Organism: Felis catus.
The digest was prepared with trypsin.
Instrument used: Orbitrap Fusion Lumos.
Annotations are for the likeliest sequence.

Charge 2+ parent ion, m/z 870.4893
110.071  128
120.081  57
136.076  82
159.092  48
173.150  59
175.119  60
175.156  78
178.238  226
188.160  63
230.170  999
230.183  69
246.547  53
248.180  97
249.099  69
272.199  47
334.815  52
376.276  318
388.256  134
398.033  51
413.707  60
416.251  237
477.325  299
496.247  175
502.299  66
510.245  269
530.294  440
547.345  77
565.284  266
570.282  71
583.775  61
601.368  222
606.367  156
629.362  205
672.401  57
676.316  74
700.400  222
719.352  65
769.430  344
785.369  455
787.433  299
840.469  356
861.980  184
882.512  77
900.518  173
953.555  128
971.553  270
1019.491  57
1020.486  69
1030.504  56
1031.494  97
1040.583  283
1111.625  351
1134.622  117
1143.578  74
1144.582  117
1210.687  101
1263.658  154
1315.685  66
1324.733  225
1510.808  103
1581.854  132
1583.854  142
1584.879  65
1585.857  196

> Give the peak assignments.
376.276 (y1 +K(+229.16)); 477.325 (y2 +T); 606.367 (y3 +E); 769.430 (y4 +Y); 840.469 (y5 +A); 953.555 (y6 +L); 1040.583 (y7 +S); 1111.625 (y8 +A); 1210.687 (y9 +V); 1324.733 (y10 +N); 416.251 (b1 +(+229.16)-W); 530.294 (b2 +N); 629.362 (b3 +V); 700.400 (b4 +A); 787.433 (b5 +S); 900.518 (b6 +L); 971.553 (b7 +A); 1134.622 (b8 +Y); 1263.658 (b9 +E); 882.512 (b6-H2O); 388.256 (a1); 502.299 (a2); 601.368 (a3); 672.401 (a4); 861.980 (precursor-NH3 2+); 136.076 (immonium Y); 159.092 (immonium W); 230.170 (intact tag)

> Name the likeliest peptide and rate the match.
(+229.16)-WNVASLAYETK(+229.16), probability 0.99

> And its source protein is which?
Complement component C9 (C9, A0ABI8A5A3), residues 197 to 207.